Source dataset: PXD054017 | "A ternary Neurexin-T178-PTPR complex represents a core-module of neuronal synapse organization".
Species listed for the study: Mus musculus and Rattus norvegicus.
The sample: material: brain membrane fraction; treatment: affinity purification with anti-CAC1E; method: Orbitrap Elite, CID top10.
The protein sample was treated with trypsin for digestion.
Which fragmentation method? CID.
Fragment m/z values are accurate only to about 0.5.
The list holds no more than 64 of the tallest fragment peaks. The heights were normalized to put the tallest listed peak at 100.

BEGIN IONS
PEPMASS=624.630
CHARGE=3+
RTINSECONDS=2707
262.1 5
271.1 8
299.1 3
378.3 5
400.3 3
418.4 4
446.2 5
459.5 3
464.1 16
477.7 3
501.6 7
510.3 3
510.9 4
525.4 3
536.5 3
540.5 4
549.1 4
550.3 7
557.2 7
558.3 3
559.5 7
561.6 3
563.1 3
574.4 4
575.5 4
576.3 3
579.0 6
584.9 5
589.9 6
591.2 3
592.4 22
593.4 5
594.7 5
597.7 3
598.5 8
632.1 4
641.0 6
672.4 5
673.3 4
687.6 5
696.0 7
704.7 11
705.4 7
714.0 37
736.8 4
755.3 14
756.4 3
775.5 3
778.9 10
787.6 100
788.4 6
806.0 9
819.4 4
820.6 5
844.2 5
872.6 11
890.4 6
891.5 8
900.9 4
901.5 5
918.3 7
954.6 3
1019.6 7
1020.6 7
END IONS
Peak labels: y2 262.1, b4 299.1, y4 464.1, y5 592.4, y5 13C 593.4, b13²⁺ or y12-H2O²⁺ 704.7, y12²⁺ 714.0, y6 755.3, y6 13C 756.4, y13²⁺ 787.6, b15²⁺ 806.0, y15²⁺ 872.6, y16²⁺ 900.9, y7 918.3
Best candidate: AGGLFGNHVTYYQSDSR
Posterior probability: 99%
Explained intensity: 50%
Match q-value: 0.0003
Organism: Mus musculus
Observed mass: 1870.868 Da